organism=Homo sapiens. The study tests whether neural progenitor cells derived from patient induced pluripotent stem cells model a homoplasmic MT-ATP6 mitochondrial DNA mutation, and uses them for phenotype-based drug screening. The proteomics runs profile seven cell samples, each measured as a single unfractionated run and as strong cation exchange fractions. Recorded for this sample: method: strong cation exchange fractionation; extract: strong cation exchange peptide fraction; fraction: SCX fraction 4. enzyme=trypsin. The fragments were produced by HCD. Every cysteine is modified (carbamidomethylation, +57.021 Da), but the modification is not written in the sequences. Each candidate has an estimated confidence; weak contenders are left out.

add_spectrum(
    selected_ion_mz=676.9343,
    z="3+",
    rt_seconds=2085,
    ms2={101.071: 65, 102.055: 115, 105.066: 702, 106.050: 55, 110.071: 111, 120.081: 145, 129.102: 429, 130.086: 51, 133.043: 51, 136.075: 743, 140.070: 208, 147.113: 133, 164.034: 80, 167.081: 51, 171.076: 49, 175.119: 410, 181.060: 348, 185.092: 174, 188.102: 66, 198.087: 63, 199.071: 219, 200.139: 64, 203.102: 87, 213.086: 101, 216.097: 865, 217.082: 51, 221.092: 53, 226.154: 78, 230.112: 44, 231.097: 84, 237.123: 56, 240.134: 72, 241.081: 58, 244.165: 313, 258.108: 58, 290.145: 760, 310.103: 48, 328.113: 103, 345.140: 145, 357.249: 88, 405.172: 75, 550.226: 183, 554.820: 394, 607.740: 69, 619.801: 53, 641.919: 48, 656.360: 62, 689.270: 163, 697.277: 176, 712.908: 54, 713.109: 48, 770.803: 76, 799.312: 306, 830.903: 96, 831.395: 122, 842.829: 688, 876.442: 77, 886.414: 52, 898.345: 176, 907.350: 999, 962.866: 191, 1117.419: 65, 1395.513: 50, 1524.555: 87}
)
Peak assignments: 175.12 -> y1 +R | 290.15 -> y2 +D | 405.17 -> y3 +D | 697.28 -> y5 +YE | 550.23 -> y8++ +RMD | 607.74 -> y9++ +D | 689.27 -> y10++ +Y | 770.80 -> y11++ +Y | 799.31 -> y12++ +G | 842.83 -> y13++ +S | 907.35 -> y14++ +E | 216.10 -> b2 +SQ | 345.14 -> b3 +E | 898.35 -> y14-H2O++ | 962.87 -> y15-NH3++ | 198.09 -> b2-H2O | 199.07 -> b2-NH3 | 328.11 -> b3-NH3 | 188.10 -> a2 | 217.08 -> int(ES) | 221.09 -> int(GY) | 230.11 -> int(QE-CO) | 258.11 -> int(QE) | 101.07 -> imm. Q | 102.06 -> imm. E | 136.08 -> imm. Y
First choice: SQESGYYDRMDYEDDR (0.99)
Chemical formula: C83H117N23O35S
Monoisotopic mass: 2027.7803 Da
Mass error: +0.4 ppm
Intensity explained: 59%
Bond coverage: 11 of 15
Protein's organism: Homo sapiens
Precursor neutral mass: 2027.781 Da